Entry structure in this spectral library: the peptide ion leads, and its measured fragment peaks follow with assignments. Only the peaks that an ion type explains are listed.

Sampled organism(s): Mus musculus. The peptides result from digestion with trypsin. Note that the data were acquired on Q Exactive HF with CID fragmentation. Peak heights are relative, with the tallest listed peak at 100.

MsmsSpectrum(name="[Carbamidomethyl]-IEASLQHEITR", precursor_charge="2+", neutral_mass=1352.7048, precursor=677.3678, MZ=[272.159, 300.159, 371.195, 389.251, 440.213, 458.220, 518.296, 638.328, 655.350, 668.849, 765.395, 783.406, 836.440, 896.492, 966.495, 983.524, 1054.561, 1183.607, 1353.712], rel=[3, 8, 14, 2, 2, 5, 5, 5, 19, 10, 4, 10, 3, 10, 4, 14, 35, 19, 100], label=["a2", "b2", "b3", "y3", "b4-H2O", "b4", "y4", "y5-NH3", "y5", "precursor-NH3++", "y6-H2O", "y6", "b7", "y7", "y8-NH3", "y8", "y9", "y10", "precursor"])
Confidence: 0.85